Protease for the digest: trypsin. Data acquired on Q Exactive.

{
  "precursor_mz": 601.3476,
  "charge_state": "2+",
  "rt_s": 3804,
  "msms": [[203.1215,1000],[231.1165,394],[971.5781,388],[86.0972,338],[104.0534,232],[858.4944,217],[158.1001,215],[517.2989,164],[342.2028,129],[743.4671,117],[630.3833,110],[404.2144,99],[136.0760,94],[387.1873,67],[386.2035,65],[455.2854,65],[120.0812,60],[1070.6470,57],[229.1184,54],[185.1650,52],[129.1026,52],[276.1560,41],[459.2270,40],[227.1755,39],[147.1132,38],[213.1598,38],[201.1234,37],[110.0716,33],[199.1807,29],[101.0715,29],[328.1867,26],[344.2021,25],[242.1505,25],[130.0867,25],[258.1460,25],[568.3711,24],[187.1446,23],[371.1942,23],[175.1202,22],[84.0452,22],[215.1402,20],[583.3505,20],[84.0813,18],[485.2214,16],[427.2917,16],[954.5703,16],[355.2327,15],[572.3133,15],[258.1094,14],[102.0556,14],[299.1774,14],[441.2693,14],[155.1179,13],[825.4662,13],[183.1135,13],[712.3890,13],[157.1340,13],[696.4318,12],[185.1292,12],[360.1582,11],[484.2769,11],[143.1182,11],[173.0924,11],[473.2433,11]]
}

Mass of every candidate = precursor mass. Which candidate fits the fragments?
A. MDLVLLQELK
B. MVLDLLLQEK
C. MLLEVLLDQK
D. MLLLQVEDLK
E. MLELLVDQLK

(B)
In terms of matched b and y ions, the counts are 8 for A, 13 for B, 2 for C, 2 for D and 2 for E.

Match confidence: high
Annotated peaks:
84.0452: immonium E-H2O
84.0813: immonium K-NH3
86.0972: immonium L/I
101.0715: immonium Q
102.0556: immonium E
104.0534: immonium M
129.1026: y1-H2O
130.0867: y1-NH3
147.1132: y1
185.1650: int(VL-CO)
199.1807: int(LL-CO)
201.1234: int(LD-CO)
203.1215: a2
213.1598: int(VL)
227.1755: int(LL)
229.1184: int(LD)
231.1165: b2
242.1505: int(LQ)
258.1094: int(QE)
258.1460: y2-H2O
276.1560: y2
328.1867: int(VLD)
342.2028: int(LDL)
344.2021: b3
355.2327: int(LLQ)
371.1942: int(LQE)
386.2035: y3-H2O
387.1873: y3-NH3
404.2144: y3
441.2693: int(VLDL)
455.2854: int(LDLL)
459.2270: b4
484.2769: int(LLQE)
517.2989: y4
572.3133: b5
630.3833: y5
743.4671: y6
858.4944: y7
971.5781: y8
1070.6470: y9